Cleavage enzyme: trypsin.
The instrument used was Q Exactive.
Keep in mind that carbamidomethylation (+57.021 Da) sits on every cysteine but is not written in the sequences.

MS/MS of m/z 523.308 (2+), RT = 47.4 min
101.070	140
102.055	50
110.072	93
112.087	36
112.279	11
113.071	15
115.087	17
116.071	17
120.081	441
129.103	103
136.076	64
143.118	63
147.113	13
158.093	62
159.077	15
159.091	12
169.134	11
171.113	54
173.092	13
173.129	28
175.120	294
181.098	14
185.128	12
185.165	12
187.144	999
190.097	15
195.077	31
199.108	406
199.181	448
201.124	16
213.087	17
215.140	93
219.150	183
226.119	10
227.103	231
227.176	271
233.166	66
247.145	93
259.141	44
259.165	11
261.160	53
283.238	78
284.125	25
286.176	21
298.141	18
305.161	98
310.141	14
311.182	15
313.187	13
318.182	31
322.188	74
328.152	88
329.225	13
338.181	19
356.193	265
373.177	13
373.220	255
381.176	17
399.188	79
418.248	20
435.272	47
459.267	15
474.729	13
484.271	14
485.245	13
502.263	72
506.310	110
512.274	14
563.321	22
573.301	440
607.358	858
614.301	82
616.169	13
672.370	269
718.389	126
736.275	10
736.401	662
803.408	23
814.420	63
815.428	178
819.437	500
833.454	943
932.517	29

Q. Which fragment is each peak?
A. 102.055 [immonium E] | 112.087 [immonium R-NH3] | 120.081 [immonium F] | 158.093 [y1-NH3] | 175.120 [y1] | 199.181 [a2] | 227.176 [b2] | 259.141 [y2-NH3] | 298.141 [internal-AEP] | 310.141 [internal-EPT-H2O] | 318.182 [internal-FVA] | 328.152 [internal-EPT] | 356.193 [y3-NH3] | 373.220 [y3] | 399.188 [internal-AEPT] | 502.263 [y4] | 573.301 [y5] | 672.370 [y6] | 819.437 [y7] | 932.517 [y8]

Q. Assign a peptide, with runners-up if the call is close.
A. ILFVAEPTR (fairly high); alternatively LLFVAEPTR (very low)
Likely interfering peptide: TIPETAIFR, 2+, precursor 524.30. Ions: 215.140 [b2] | 322.188 [y2] | 435.272 [y3] | 506.310 [y4] | 607.358 [y5] | 736.401 [y6] | 833.454 [y7]